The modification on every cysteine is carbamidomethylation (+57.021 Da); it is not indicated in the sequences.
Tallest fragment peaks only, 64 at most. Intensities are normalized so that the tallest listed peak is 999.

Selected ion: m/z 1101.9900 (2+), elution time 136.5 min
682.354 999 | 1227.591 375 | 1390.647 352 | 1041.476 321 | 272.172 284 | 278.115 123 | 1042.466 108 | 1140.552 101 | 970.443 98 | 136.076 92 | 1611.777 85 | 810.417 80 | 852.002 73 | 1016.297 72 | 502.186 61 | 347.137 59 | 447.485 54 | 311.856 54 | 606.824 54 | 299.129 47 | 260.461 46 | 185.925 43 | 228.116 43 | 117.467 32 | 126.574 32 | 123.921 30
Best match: YNSLDGYYSVACQPPSEPR (99%)
Modifications: only the fixed ones
Elemental formula: C96H139N25O33S
Calculated monoisotopic mass: 2201.9688 Da
Precursor error: -1.5 ppm
Share of listed intensity explained: 78%
Bonds covered: 9 of 18
Source protein: Roquin-2 (RC3H2, Q9HBD1)
Measured neutral mass: 2201.965 Da
Order not shown by the fragments: Y1-N2, S3-Y7, P14-E17, P18-R19
Peak annotations: 272.17 = y2; 682.35 = y6; 810.42 = y7; 970.44 = y8; 1041.48 = y9; 1140.55 = y10; 1227.59 = y11; 1390.65 = y12; 278.12 = b2; 347.14 = b3-H2O; 136.08 = Imm-Y

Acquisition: Sample organism: Homo sapiens. Experimental condition: strain: HEK293T; material: cells; method: Q Exactive, data-dependent MS/MS. The peptides come from proteins digested with trypsin. For these spectra the fragmentation method was HCD.